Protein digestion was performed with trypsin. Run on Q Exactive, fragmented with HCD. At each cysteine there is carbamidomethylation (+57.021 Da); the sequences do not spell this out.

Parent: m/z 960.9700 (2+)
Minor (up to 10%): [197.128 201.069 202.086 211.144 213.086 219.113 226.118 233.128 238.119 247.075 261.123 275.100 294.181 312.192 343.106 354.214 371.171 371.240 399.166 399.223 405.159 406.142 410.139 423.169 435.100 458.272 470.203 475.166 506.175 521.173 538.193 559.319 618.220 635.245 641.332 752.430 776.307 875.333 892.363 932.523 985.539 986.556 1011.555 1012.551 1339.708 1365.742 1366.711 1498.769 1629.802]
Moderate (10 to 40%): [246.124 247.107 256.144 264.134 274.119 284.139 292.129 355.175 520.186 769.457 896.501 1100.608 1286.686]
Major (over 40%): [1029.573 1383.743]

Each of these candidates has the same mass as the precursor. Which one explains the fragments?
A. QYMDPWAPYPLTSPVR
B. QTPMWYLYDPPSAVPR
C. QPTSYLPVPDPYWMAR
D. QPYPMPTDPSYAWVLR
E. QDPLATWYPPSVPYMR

A, which is QYMDPWAPYPLTSPVR. How many b and y ions does each candidate match? 16 for A, 1 for B, 1 for C, 1 for D and 0 for E.

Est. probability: 0.99
Fragment ions: 197.128 is int PV | 211.144 is int PL | 213.086 is int DP | 233.128 is int PY-CO | 247.075 is int MD | 256.144 is int PW-CO | 261.123 is int PY | 264.134 is a(2) | 274.119 is b(2)-H2O | 275.100 is b(2)-NH3 | 284.139 is int PW | 292.129 is b(2) | 294.181 is int PLT-H2O | 312.192 is int PLT | 354.214 is y(3)-NH3 | 355.175 is int PWA | 371.240 is y(3) | 399.166 is int DPW | 399.223 is int PLTS | 405.159 is b(3)-H2O | 406.142 is b(3)-NH3 | 410.139 is int YMD | 423.169 is b(3) | 458.272 is y(4) | 470.203 is int DPWA | 520.186 is b(4)-H2O | 521.173 is b(4)-NH3 | 538.193 is b(4) | 559.319 is y(5) | 618.220 is b(5)-NH3 | 635.245 is b(5) | 752.430 is y(7)-NH3 | 769.457 is y(7) | 875.333 is b(7)-NH3 | 892.363 is b(7) | 932.523 is y(8) | 1011.555 is y(9)-H2O | 1012.551 is y(9)-NH3 | 1029.573 is y(9) | 1100.608 is y(10) | 1286.686 is y(11) | 1365.742 is y(12)-H2O | 1366.711 is y(12)-NH3 | 1383.743 is y(12) | 1498.769 is y(13) | 1629.802 is y(14)